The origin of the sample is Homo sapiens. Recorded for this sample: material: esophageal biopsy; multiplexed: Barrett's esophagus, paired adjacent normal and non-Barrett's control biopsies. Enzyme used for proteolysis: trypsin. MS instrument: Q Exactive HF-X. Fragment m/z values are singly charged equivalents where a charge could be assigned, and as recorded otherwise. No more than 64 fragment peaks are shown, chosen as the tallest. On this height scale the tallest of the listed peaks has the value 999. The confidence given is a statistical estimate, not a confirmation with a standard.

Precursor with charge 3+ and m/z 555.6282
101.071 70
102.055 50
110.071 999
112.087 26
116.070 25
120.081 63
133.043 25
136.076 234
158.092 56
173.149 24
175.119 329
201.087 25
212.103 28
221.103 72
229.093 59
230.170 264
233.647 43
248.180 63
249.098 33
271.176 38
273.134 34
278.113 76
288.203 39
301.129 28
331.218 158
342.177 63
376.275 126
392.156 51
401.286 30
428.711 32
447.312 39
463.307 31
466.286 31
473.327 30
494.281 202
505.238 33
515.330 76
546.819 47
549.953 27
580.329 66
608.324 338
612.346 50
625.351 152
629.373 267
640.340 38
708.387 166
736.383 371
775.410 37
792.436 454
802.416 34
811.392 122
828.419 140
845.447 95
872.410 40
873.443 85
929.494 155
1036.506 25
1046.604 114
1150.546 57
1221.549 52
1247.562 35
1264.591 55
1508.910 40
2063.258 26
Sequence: [TMT6plex]-TYNQHYNNLLR
Confidence: very strong, 99%
Could also be: nothing close
Share of listed intensity explained: 78%; Backbone bonds with an ion: 10 of 10; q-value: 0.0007; Organism: Homo sapiens
Peak annotations: Q immonium 101.071, H immonium 110.071, R-NH3 immonium 112.087, Y immonium 136.076, y1-NH3 158.092, y1 175.119, int. NN 229.093, cleaved tag 230.170, y2-NH3 271.176, int. HY-CO 273.134, int. YN 278.113, y2 288.203, int. HY 301.129, b1 331.218, int. NNL 342.177, int. YNN 392.156, y3 401.286, b5-NH3++ 428.711, a2 466.286, b2 494.281, int. YNNL 505.238, y4 515.330, precursor-NH3+++ 549.953, a3 580.329, b3 608.324, y5-NH3 612.346, y5 629.373, a4 708.387, b4 736.383, y6-NH3 775.410, y6 792.436, a5 845.447, b5 873.443, y7 929.494, b6 1036.506, b7 1150.546, b8-NH3 1247.562, b8 1264.591